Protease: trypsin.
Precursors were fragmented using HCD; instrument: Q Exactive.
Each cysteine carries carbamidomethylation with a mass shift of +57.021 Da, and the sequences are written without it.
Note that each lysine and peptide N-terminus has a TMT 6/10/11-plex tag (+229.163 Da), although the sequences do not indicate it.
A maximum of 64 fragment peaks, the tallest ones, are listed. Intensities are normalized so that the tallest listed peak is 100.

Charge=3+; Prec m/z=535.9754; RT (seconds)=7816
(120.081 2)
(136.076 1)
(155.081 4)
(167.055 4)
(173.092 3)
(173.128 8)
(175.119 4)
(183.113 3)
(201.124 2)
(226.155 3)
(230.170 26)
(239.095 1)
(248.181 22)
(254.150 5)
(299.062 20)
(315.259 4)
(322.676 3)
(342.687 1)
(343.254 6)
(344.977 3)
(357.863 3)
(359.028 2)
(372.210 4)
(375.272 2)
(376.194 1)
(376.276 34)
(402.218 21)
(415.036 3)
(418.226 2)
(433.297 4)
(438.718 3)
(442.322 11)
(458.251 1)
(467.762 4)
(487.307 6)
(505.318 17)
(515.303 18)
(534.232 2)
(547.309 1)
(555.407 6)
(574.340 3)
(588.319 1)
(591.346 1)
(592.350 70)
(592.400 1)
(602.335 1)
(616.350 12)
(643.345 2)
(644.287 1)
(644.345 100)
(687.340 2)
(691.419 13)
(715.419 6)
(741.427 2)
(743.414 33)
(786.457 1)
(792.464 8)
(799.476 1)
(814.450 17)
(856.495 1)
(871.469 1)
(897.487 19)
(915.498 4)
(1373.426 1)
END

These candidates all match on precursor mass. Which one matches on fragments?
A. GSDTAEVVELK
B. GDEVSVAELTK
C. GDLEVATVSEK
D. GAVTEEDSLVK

Option C. b and y ions matched in the spectrum: 1 for A, 2 for B, 11 for C and 1 for D.

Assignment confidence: firm
Identified fragments: 376.276 = y1; 505.318 = y2; 592.350 = y3; 691.419 = y4; 792.464 = y5; 402.218 = b2; 515.303 = b3; 644.345 = b4; 743.414 = b5; 814.450 = b6; 915.498 = b7; 574.340 = y3-H2O; 897.487 = b7-H2O; 487.307 = a3; 616.350 = a4; 715.419 = a5; 786.457 = a6; 155.081 = int AT-H2O; 173.092 = int AT; 173.128 = int TV-CO; 183.113 = int TV-H2O; 201.124 = int TV; 230.170 = cleaved tag